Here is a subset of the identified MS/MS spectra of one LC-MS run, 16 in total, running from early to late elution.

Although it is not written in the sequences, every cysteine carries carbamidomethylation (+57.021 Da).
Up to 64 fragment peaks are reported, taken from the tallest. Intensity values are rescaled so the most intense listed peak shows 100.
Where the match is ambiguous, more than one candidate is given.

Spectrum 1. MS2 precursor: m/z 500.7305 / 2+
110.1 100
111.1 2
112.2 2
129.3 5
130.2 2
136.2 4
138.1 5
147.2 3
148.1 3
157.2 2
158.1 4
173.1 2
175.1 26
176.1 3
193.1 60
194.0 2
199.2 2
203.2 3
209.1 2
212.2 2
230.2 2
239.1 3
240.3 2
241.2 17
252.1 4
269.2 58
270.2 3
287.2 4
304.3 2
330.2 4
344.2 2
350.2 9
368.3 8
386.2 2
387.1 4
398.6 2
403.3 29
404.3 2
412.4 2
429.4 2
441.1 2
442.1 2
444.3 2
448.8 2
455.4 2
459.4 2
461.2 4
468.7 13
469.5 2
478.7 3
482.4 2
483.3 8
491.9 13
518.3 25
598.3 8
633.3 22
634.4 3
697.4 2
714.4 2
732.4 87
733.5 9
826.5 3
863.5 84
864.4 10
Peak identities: 158.1: y1-NH3, 175.1: y1, 241.2: a2, 252.1: b2-NH3, 269.2: b2, 287.2: y2-NH3, 304.3: y2, 350.2: b3-H2O, 368.3: b3, 386.2: y3-NH3, 403.3: y3, 404.3: y3 isotope, 483.3: b4, 491.9: p-H2O++, 518.3: y4, 598.3: b5, 633.3: y5, 634.4: y5 isotope, 697.4: b6, 732.4: y6, 733.5: y6 isotope, 826.5: b7, 863.5: y7, 864.4: y7 isotope
Matches:
1) HMVDDVER (almost certain, 99%)
Modifications: none
Monoisotopic mass: 999.4444 Da
Share of listed intensity explained: 62%
Measured neutral mass: 999.446 Da

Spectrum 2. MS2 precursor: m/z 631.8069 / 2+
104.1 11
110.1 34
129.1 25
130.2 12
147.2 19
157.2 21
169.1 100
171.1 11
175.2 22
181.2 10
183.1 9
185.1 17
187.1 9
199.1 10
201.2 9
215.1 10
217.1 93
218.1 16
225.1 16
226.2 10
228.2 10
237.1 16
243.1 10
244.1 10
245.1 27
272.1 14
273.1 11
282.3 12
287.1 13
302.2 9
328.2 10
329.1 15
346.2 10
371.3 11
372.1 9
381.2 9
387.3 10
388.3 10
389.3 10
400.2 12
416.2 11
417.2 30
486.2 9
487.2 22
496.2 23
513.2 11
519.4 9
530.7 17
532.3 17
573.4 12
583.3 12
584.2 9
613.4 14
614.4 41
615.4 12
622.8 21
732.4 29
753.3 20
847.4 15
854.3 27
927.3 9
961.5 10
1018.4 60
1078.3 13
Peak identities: 104.1: immonium M, 129.1: y1-H2O, 147.2: y1, 217.1: a2, 218.1: y2, 245.1: b2, 302.2: b3, 328.2: y3-H2O, 329.1: y3-NH3, 346.2: y3, 388.3: a4, 400.2: y4-NH3, 416.2: b4, 417.2: y4, 513.2: b5-H2O, 532.3: y5, 622.8: p-H2O++, 732.4: y7, 847.4: y8, 961.5: y9, 1018.4: y10
Matches:
1) LMGNDVTDAQAK (almost certain, 99%)
Modifications: none
Monoisotopic mass: 1261.5973 Da
Share of listed intensity explained: 40%
Measured neutral mass: 1261.599 Da

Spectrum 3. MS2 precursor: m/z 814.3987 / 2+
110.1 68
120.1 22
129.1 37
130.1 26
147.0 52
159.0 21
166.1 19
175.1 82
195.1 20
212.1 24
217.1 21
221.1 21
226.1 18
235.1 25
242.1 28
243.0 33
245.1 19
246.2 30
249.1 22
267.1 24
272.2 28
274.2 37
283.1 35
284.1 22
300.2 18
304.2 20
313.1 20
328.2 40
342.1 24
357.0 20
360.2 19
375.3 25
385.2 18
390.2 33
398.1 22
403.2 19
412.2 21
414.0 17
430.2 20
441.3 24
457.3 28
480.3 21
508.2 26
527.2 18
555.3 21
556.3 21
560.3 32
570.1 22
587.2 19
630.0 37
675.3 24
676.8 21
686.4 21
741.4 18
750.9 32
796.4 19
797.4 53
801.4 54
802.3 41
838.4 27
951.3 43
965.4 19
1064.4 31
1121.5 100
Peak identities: 110.1: immonium H, 129.1: y1-H2O, 147.0: y1, 217.1: a2, 245.1: b2, 246.2: y2, 342.1: b3-NH3, 390.2: y4, 412.2: b4-H2O, 430.2: b4, 527.2: b5, 686.4: y7-H2O, 801.4: y8
Matches:
1) FPNAPHYPQADGSVK (almost certain, 99%)
Modifications: none
Monoisotopic mass: 1626.7791 Da
Share of listed intensity explained: 23%
Measured neutral mass: 1626.783 Da

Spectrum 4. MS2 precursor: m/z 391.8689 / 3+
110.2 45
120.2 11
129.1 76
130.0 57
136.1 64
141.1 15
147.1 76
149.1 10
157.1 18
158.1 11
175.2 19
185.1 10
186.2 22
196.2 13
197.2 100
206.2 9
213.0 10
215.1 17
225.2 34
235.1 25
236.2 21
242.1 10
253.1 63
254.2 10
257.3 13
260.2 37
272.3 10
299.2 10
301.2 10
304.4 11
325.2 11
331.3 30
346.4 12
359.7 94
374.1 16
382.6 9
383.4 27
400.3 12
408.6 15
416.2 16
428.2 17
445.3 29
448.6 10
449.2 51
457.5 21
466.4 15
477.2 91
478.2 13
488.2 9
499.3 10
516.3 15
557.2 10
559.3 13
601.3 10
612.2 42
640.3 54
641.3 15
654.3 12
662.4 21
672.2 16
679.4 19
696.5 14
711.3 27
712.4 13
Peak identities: 110.2: immonium H, 129.1: y1-H2O, 136.1: immonium Y, 147.1: y1, 215.1: a2, 225.2: b2-H2O, 260.2: y2, 331.3: y3, 428.2: y4-NH3, 445.3: y4, 466.4: y8++, 477.2: b4-H2O, 478.2: b4-H2O isotope, 516.3: y5, 679.4: y6, 711.3: b6-H2O, 712.4: b6-H2O isotope
Matches:
1) ELDHYANALK (almost certain, 99%)
Modifications: none
Monoisotopic mass: 1172.5826 Da
Share of listed intensity explained: 38%
Measured neutral mass: 1172.585 Da

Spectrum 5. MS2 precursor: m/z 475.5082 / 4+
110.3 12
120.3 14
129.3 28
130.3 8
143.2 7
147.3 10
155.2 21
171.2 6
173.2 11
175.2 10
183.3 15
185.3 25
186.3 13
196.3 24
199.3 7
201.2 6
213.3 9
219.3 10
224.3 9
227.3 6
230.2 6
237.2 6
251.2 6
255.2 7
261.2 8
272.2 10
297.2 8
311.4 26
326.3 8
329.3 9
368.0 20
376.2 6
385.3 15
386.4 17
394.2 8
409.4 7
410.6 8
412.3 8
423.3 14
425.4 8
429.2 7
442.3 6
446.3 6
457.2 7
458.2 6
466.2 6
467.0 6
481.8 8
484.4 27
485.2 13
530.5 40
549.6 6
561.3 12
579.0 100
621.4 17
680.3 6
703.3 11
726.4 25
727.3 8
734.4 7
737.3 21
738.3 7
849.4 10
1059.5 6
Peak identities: 110.3: immonium H, 173.2: a2, 175.2: y1, 183.3: b2-H2O, 201.2: b2, 255.2: y2-NH3, 272.2: y2, 297.2: b3-H2O, 311.4: y5++, 368.0: y6++, 385.3: y3, 386.4: y10+++, 425.4: y7++, 429.2: y11+++, 481.8: y8++, 484.4: y4, 530.5: y9++, 579.0: y10++, 621.4: y5, 734.4: y6, 849.4: y7, 1059.5: y9
Matches:
1) EANDQGKPPLDIHVLPR (almost certain, 99%)
Modifications: none
Monoisotopic mass: 1898.0010 Da
Share of listed intensity explained: 47%
Measured neutral mass: 1898.004 Da

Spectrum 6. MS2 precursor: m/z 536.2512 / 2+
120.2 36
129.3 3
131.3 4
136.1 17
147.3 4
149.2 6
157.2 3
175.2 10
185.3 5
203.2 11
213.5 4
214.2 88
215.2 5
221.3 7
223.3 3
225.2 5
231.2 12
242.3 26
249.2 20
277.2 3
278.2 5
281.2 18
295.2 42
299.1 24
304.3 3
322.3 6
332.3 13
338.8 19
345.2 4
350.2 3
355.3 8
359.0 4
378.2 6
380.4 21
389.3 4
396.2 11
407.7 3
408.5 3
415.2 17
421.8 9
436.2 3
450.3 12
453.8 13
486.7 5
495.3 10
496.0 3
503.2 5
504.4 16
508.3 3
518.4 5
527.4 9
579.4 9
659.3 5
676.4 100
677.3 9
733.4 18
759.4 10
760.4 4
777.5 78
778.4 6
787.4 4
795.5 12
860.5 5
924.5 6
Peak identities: 157.2: y1-H2O, 175.2: y1, 277.2: b2-H2O, 281.2: y4-H2O++, 295.2: b2, 304.3: y2-H2O, 322.3: y2, 338.8: y5++, 378.2: b3-H2O, 380.4: y6-H2O++, 389.3: y6++, 396.2: b3, 450.3: y3, 453.8: y7-H2O++, 527.4: p-H2O++, 579.4: y4, 659.3: y5-NH3, 676.4: y5, 677.3: y5 isotope, 733.4: b6-NH3, 759.4: y6-H2O, 777.5: y6, 778.4: y6 isotope, 924.5: y7
Matches:
1) FM[Oxidation]TPEQFR (almost certain, 99%)
Modifications: oxidation on M2
Monoisotopic mass: 1070.4855 Da
Share of listed intensity explained: 49%
Measured neutral mass: 1070.488 Da

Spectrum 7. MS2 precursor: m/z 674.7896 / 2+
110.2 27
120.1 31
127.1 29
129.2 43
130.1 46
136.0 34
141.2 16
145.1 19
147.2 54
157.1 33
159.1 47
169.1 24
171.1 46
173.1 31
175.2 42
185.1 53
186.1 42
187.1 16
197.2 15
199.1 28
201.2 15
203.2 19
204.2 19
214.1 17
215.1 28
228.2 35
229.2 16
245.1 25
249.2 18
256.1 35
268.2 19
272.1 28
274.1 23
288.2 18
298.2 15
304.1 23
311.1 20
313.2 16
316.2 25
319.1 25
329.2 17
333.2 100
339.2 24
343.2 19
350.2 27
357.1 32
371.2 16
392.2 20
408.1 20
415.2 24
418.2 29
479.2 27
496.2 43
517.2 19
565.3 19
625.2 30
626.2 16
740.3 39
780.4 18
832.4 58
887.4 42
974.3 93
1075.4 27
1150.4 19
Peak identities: 120.1: immonium F, 129.2: y1-H2O, 130.1: y1-NH3, 136.0: immonium Y, 145.1: a2, 147.2: y1, 159.1: immonium W, 173.1: b2, 256.1: b3-H2O, 274.1: b3, 316.2: y2-NH3, 333.2: y2, 357.1: b4-H2O, 479.2: y3-NH3, 496.2: y3, 625.2: y4, 626.2: y4 isotope, 740.3: y5, 887.4: y6, 974.3: y7, 1075.4: y8
Matches:
1) GDTTSFDEYWK (almost certain, 99%)
Modifications: none
Monoisotopic mass: 1347.5619 Da
Share of listed intensity explained: 44%
Measured neutral mass: 1347.565 Da

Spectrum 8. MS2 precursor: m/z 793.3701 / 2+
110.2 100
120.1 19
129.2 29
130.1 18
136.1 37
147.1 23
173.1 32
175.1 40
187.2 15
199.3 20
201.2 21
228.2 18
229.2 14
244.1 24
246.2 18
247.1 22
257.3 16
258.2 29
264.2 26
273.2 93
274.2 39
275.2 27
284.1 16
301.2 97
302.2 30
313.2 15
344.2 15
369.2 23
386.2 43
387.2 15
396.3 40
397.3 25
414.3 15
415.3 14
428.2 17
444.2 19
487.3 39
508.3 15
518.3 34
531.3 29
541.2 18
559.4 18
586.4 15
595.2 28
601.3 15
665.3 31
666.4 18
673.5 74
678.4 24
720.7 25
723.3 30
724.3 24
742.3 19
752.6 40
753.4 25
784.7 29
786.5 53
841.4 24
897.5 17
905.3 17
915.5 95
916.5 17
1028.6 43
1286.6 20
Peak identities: 120.1: immonium F, 129.2: y1-H2O, 136.1: immonium Y, 147.1: y1, 257.3: y2-H2O, 258.2: y2-NH3, 273.2: a2, 275.2: y2, 301.2: b2, 386.2: a3, 396.3: b3-H2O, 414.3: b3, 444.2: y4-NH3, 518.3: y5, 665.3: y6, 666.4: y6 isotope
Matches:
1) HYLSDAFSFGGEQK (almost certain, 99%)
Modifications: none
Monoisotopic mass: 1584.7209 Da
Share of listed intensity explained: 30%
Measured neutral mass: 1584.726 Da

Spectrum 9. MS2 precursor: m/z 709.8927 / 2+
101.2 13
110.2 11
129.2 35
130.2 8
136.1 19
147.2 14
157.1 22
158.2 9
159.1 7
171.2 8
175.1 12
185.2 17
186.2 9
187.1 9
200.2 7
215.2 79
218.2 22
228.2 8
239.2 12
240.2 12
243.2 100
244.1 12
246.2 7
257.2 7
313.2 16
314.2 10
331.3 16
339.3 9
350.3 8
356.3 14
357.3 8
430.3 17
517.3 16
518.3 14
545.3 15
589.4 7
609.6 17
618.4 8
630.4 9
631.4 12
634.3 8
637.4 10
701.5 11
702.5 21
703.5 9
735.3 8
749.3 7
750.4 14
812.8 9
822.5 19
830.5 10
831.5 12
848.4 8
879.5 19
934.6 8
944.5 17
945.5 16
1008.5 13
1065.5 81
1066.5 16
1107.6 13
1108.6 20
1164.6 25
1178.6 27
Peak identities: 136.1: immonium Y, 157.1: a2 or y1-H2O, 175.1: y1, 185.2: b2, 228.2: y2-H2O, 246.2: y2, 313.2: b3, 430.3: y4, 517.3: y5, 630.4: y6
Matches:
1) AIQYNQAISALAR (highly likely, 90%)
Modifications: none
Monoisotopic mass: 1417.7678 Da
Share of listed intensity explained: 14%
Measured neutral mass: 1417.771 Da

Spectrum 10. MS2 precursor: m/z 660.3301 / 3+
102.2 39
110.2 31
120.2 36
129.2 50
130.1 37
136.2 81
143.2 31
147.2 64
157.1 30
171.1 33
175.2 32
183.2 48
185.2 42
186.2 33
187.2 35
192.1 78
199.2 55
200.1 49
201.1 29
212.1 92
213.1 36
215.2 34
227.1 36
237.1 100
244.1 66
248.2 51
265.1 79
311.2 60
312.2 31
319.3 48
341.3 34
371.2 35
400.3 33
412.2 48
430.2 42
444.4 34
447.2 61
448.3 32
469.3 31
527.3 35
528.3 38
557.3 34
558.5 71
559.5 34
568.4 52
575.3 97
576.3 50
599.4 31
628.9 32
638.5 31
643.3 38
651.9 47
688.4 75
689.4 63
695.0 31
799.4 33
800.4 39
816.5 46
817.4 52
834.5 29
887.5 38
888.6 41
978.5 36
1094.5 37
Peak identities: 136.2: immonium Y, 147.2: y1, 237.1: a2, 248.2: y2, 265.1: b2, 319.3: y3, 447.2: y4, 575.3: y5 or b5, 688.4: y6, 816.5: y7, 834.5: a8, 887.5: y8
Matches:
1) YTPNVTDATEAQIQQATK (almost certain, 99%)
Modifications: none
Monoisotopic mass: 1977.9643 Da
Share of listed intensity explained: 26%
Measured neutral mass: 1977.968 Da

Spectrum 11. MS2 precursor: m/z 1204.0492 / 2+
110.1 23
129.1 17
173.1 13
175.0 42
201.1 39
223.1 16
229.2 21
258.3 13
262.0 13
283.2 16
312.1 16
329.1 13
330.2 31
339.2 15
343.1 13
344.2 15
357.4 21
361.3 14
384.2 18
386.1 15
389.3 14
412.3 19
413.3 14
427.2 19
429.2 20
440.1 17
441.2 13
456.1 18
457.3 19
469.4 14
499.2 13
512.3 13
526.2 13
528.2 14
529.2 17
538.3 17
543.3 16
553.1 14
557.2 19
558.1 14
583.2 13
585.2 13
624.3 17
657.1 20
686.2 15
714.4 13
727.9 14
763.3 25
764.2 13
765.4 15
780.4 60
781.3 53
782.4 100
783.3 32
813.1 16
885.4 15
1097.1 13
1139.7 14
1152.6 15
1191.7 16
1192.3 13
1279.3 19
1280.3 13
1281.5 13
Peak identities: 110.1: immonium H, 173.1: a2, 175.0: y1, 201.1: b2, 262.0: y2, 312.1: b3-H2O, 330.2: b3, 343.1: y3-H2O, 344.2: y3-NH3, 361.3: y3, 657.1: b6, 686.2: y13++
Matches:
1) ISELDVYESACNEGAGVHDVSR (highly likely, 90%)
Modifications: only the fixed ones
Monoisotopic mass: 2406.0758 Da
Share of listed intensity explained: 20%
Measured neutral mass: 2406.084 Da

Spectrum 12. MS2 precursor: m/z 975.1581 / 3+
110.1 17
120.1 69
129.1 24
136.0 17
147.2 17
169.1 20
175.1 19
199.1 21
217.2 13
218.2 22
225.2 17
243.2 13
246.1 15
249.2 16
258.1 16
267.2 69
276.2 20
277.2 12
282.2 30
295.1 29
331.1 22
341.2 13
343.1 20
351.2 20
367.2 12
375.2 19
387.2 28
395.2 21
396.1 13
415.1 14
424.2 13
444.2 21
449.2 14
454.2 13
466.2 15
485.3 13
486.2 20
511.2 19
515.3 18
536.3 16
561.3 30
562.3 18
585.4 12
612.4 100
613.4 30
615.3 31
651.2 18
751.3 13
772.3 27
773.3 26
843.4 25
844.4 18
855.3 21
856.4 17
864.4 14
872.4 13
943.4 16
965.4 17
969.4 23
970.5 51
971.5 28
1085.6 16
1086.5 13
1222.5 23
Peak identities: 110.1: immonium H, 120.1: immonium F, 129.1: y1-H2O, 136.0: immonium Y, 147.2: y1, 218.2: y2, 258.1: y5++, 267.2: a2, 295.1: b2, 331.1: y3, 424.2: b3, 444.2: y4, 515.3: y5, 612.4: y6, 613.4: y6 isotope, 855.3: b7, 970.5: y10, 971.5: y10 isotope, 1085.6: y11, 1086.5: y11 isotope
Matches:
1) FFEQM[Oxidation]GVPTHLSDYGLDGSTIPALLAK (highly likely, 90%)
Modifications: oxidation on M5
Monoisotopic mass: 2922.4473 Da
Share of listed intensity explained: 43%
Measured neutral mass: 2922.452 Da

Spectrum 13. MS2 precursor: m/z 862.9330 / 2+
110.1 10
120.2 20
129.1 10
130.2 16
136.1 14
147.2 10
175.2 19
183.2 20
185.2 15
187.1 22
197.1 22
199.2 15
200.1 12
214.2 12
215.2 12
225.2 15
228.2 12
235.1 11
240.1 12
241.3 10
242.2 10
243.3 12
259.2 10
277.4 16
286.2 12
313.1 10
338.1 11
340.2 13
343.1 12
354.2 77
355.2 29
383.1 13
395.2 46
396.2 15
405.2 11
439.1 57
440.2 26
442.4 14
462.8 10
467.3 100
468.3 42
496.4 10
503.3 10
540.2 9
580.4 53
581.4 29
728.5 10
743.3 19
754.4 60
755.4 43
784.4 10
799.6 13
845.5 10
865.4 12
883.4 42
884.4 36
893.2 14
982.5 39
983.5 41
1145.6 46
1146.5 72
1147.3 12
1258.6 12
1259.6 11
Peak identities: 120.2: immonium F, 136.1: immonium Y, 175.2: y1, 197.1: a2, 225.2: b2, 338.1: y2, 354.2: b3, 395.2: y3, 396.2: y3 isotope, 442.4: y7++, 467.3: b4, 468.3: b4 isotope, 580.4: b5, 743.3: b6, 754.4: y6, 883.4: y7, 982.5: y8, 1145.6: y9, 1258.6: y10, 1259.6: y10 isotope
Matches:
1) [Gln->pyro-Glu]-QIEILYVEPFDGYR (almost certain, 99%)
Modifications: cyclisation to pyroglutamate on the N-terminus
Monoisotopic mass: 1723.8457 Da
Share of listed intensity explained: 47%
Measured neutral mass: 1723.851 Da

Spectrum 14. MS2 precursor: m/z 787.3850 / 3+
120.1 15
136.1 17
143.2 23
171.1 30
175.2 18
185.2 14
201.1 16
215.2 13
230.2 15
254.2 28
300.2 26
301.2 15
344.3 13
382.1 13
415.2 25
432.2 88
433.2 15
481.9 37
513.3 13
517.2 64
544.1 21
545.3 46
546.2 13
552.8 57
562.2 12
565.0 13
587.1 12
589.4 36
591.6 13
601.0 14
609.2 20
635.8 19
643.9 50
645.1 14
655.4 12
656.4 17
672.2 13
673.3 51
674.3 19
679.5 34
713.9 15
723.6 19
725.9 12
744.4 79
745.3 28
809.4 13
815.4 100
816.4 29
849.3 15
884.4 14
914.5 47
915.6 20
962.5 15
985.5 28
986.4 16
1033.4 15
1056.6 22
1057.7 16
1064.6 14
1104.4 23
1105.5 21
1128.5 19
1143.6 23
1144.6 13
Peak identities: 175.2: y1, 415.2: b4, 432.2: y3, 433.2: y3 isotope, 481.9: b9++, 517.2: b10++, 545.3: y4, 546.2: y4 isotope, 552.8: b11++, 562.2: b5, 609.2: b12++, 643.9: b13-H2O++, 655.4: y5-H2O or y13-H2O++, 673.3: y5, 674.3: y5 isotope, 679.5: b14-H2O++, 744.4: y6, 745.3: y6 isotope, 815.4: y7, 816.4: y7 isotope, 849.3: b8, 914.5: y8, 915.6: y8 isotope, 962.5: b9, 985.5: y9, 986.4: y9 isotope, 1033.4: b10, 1056.6: y10, 1057.7: y10 isotope, 1104.4: b11, 1143.6: y11, 1144.6: y11 isotope
Matches:
1) DANNM[Oxidation]TDALAALSAAVAAQLPCR (almost certain, 99%)
Modifications: oxidation on M5
Monoisotopic mass: 2359.1260 Da
Share of listed intensity explained: 66%
Measured neutral mass: 2359.133 Da

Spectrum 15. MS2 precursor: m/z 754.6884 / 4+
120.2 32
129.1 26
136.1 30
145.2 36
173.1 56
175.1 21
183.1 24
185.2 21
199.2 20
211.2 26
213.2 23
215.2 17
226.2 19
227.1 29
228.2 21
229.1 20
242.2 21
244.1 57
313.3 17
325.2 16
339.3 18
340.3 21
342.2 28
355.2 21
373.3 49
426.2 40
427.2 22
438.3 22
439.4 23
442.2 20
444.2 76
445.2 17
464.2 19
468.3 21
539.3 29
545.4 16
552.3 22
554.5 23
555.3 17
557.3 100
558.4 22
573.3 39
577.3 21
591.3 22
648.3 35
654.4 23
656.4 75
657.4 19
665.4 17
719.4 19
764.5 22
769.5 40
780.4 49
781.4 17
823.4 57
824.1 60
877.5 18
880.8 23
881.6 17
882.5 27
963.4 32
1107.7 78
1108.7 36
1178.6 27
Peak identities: 120.2: immonium F, 145.2: a2, 173.1: b2, 175.1: y1, 226.2: b3-H2O, 244.1: b3, 355.2: y3-H2O, 373.3: y3, 426.2: y4-H2O, 444.2: y4, 445.2: y4 isotope, 539.3: y5-H2O, 554.5: y10++, 557.3: y5, 558.4: y5 isotope, 573.3: b6-H2O, 591.3: b6, 656.4: y6, 657.4: y6 isotope, 769.5: y7, 823.4: y15++, 882.5: y8, 1107.7: y10, 1108.7: y10 isotope, 1178.6: y11
Matches:
1) TAAFSLPLLNNLDPELKAPQILVLAPTR (almost certain, 99%)
Modifications: none
Monoisotopic mass: 3014.7168 Da
Share of listed intensity explained: 53%
Measured neutral mass: 3014.724 Da

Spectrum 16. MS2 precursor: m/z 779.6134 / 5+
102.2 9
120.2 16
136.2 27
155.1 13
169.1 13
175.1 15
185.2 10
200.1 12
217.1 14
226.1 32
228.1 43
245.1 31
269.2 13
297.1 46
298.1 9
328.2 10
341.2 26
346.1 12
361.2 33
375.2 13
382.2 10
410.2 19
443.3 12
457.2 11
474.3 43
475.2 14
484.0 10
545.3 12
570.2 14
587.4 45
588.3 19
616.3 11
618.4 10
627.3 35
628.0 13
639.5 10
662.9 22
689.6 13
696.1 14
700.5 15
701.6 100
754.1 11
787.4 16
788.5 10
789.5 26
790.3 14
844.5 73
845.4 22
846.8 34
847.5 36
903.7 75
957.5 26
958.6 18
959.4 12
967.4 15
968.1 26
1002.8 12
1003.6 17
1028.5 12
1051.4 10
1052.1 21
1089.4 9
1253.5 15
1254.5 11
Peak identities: 120.2: immonium F, 136.2: immonium Y, 175.1: y1, 200.1: a2, 228.1: b2, 341.2: b3, 361.2: y3, 474.3: y4, 475.2: y4 isotope, 587.4: y5, 588.3: y5 isotope, 616.3: b5, 627.3: y13++, 662.9: y14++, 696.1: b13++, 700.5: y6, 787.4: y7, 788.5: y7 isotope, 844.5: y8, 845.4: y8 isotope, 957.5: y9, 958.6: y9 isotope, 1028.5: y10
Matches:
1) LNLFQLSAHPGIVQEGYDETDEIAPGAALGSLLLSVR (highly likely, 90%)
Modifications: none
Monoisotopic mass: 3893.0211 Da
Share of listed intensity explained: 41%
Measured neutral mass: 3893.031 Da

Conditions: Taxonomy: Salmonella phage SPN3US. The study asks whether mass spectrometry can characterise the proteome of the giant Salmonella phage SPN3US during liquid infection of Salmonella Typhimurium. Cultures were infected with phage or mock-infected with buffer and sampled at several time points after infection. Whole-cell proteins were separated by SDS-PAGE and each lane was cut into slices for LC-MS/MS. Sample details: material: cells; medium: M9CA medium with glucose. Enzyme used for proteolysis: trypsin. The instrument used was Orbitrap Fusion Lumos. Fragment masses are of low resolution, good to about 0.5 m/z.